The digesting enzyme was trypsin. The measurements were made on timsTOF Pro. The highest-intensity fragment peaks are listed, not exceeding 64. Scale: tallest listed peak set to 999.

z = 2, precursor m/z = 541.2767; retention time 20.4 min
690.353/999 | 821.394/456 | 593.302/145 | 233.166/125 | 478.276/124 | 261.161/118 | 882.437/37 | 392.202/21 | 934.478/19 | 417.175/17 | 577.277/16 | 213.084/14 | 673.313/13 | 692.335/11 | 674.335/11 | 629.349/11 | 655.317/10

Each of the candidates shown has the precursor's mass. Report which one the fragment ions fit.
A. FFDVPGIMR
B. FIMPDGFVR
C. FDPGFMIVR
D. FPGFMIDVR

Candidate B, FIMPDGFVR.

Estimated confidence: near certain
Matched peaks: 478.276 -> y4, 593.302 -> y5, 690.353 -> y6, 821.394 -> y7, 934.478 -> y8, 261.161 -> b2, 392.202 -> b3, 233.166 -> a2, 417.175 -> int PDGF